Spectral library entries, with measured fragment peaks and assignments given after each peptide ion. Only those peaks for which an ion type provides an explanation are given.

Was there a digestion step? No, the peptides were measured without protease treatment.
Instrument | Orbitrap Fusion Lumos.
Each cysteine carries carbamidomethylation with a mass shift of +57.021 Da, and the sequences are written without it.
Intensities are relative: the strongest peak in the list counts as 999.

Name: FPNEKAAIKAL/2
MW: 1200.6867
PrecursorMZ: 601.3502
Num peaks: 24
120.0800 86 imm(F)
132.1010 22 y1
203.1380 54 y2
212.1020 24 internal PN
217.1330 54 a2
245.1280 51 b2
331.2330 98 y3
341.1420 21 internal PNE
479.2900 23 y9^2+
488.2110 26 b4
519.3030 22 y10-17^2+
526.7990 46 b10-18^2+
586.3930 23 y6
616.3070 24 b5
714.4850 35 y7
730.3880 26 a7
758.3780 79 b7
871.4640 287 b8
957.5750 67 y9
999.5600 197 b9
1042.6040 80 a10
1054.6219 485 y10
1070.5950 456 b10
1201.6910 999 p
Certainty: 99%

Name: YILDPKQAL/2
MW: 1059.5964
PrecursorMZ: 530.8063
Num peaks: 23
101.0710 38 imm(Q)
132.1020 94 y1
136.0760 480 imm(Y)
226.1550 258 internal PK
249.1590 999 a2
277.1540 295 b2
331.1970 50 y3
341.1810 68 internal DPK
354.2130 123 internal PKQ
425.2500 143 internal PKQA
454.2650 60 internal LDPK
459.2920 64 y4
469.2380 35 internal DPKQ
505.2650 31 b4
539.3180 45 y5-17
556.3440 981 y5
653.3610 183 y6-18
671.3710 144 y6
767.4300 46 y7-17
784.4540 388 y7
858.4760 33 b7
897.5440 62 y8
929.5000 68 b8
Certainty: 99%

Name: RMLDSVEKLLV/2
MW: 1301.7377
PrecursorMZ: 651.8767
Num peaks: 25
102.0540 13 imm(E)
199.1800 53 internal LL-28
227.1750 48 internal LL
231.1690 57 y2
240.1330 52 internal EK-18
258.1430 17 internal EK
355.2680 19 internal KLL
371.2270 23 internal EKL
401.2330 12 b3
472.3470 19 y4
480.2520 27 b8^2+
516.2560 72 b4
603.2900 34 b5
674.3640 20 a6
702.3590 197 b6
803.4050 35 a7
831.4000 565 b7
942.4700 12 b8-17
959.4950 391 b8
1044.5830 210 a9
1054.5660 525 b9-18
1072.5780 999 b9
1157.6660 280 a10
1185.6610 419 b10
1302.7400 781 p
Certainty: 99%

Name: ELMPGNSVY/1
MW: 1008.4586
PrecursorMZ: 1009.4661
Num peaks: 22
104.0530 46 imm(M)
182.0810 31 y1
215.1390 231 a2
241.0920 48 internal GNS-18
243.1330 280 b2
259.1030 63 internal GNS
269.1240 999 internal PGN
281.1490 40 y2
283.1390 69 internal NSV-18
286.1220 36 internal MPG
301.1500 76 internal NSV
356.1550 864 internal PGNS
358.1710 33 internal GNSV
400.1640 79 internal MPGN
455.2230 275 internal PGNSV
618.2870 123 y6-18
619.2710 161 y6-17
625.2630 32 b6-17
636.2970 822 y6
711.3120 31 b7-18
750.3080 31 y7-17
767.3380 109 y7
Certainty: 99%